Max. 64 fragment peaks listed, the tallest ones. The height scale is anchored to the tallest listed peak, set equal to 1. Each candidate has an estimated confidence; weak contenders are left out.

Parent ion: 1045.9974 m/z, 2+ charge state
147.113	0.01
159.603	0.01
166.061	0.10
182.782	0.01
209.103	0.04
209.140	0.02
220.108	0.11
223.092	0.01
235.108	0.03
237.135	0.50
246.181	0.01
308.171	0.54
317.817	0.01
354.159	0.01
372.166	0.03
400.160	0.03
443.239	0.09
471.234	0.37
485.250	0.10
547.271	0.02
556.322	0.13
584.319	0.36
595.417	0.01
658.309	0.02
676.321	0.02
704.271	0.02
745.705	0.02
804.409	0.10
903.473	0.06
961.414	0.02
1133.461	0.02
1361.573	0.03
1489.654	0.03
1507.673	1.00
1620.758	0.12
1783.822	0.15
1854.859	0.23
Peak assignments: 147.11 = y1, 246.18 = y2, 547.27 = y5, 676.32 = y6, 804.41 = y7, 903.47 = y8, 1507.67 = y13, 1620.76 = y14, 1783.82 = y15, 1854.86 = y16, 237.14 = b2, 308.17 = b3, 471.23 = b4, 584.32 = b5, 658.31 = y6-H2O, 1489.65 = y13-H2O, 209.14 = a2, 443.24 = a4, 556.32 = a5, 209.10 = internal-HA, 235.11 = internal-AY, 372.17 = internal-HAY, 485.25 = internal-HAYL, 704.27 = internal-PTC[Carbamidomethyl]MDV
Sequence: VHAYLPTC[Carbamidomethyl]MDVKEGDEVK, probability 99%
Formula: C90H143N23O30S2
Cleavages seen: 10 of 17
Source protein: Small ribosomal subunit protein uS17 (rps17p, A0A060HH64)
Location: 70-87
Species: Nitrososphaera viennensis
Precursor neutral mass: 2089.980 Da

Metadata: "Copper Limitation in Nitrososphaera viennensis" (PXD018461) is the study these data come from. Sample organism: Nitrososphaera viennensis EN76. The sample: strain: EN76; material: cells; treatment: copper limitation (TETA chelator); time: 13 days; extract: TRIzol protein extract. Digestion: trypsin. Measurements were performed with Q Exactive Plus as the instrument. Where isotope peaks gave a fragment's charge, it was converted to its singly charged m/z.